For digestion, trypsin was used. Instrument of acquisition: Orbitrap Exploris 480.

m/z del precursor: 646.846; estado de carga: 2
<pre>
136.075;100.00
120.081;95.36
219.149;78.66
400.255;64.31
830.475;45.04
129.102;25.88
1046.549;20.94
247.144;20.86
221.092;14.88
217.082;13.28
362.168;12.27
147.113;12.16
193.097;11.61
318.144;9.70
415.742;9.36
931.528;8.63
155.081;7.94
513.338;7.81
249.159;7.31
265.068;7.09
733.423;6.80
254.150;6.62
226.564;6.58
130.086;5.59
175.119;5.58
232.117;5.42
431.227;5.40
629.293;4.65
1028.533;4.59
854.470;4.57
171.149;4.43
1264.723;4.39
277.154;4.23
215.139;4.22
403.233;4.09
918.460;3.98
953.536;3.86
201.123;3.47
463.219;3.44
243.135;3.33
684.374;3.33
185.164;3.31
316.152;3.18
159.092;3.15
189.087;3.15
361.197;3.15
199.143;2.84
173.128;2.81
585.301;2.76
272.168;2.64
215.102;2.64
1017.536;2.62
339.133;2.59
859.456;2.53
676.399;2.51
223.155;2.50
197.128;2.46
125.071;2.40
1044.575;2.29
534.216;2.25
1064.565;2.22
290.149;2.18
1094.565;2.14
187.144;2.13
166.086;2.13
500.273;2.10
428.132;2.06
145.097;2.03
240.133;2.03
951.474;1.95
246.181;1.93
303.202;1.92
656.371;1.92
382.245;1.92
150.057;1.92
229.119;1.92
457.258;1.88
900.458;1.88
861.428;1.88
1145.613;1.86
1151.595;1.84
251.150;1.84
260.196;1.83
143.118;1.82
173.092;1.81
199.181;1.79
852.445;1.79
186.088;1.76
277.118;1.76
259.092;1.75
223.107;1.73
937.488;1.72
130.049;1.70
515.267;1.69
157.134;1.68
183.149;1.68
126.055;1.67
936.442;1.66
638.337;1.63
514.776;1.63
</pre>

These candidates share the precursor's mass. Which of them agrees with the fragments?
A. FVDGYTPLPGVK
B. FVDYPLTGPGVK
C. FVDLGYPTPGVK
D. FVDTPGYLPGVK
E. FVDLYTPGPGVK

Candidate D. Matched fragment ions of the b and y series: 10 for A, 9 for B, 9 for C, 15 for D and 9 for E.

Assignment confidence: firm
What each peak is:
ion	m/z
y1 +K	147.113
y2 +V	246.181
y3 +G	303.202
y4 +P	400.255
y5 +L	513.338
y6 +Y	676.399
y7 +G	733.423
y8 +P	830.475
y8(2+)	415.742
y9 +T	931.528
y10 +D	1046.549
y11 +V	1145.613
b2 +FV	247.144
b3 +D	362.168
b4 +T	463.219
y1-18	129.102
y1-17	130.086
y4-18	382.245
y9-18(2+)	457.258
y10-18	1028.533
y10-18(2+)	514.776
y10-17(2+)	515.267
a2	219.149
precursor-17(2+)	638.337
int PG	155.081
int DT-28	189.087
int GY-28	193.097
int VD	215.102
int DT	217.082
int GY	221.092
int YL-28	249.159
int PGV	254.150
int YL	277.154
int VDT	316.152
int PGY	318.144
int PGYL	431.227
int PGYLPG	585.301
imm(F)	120.081
imm(Y)	136.075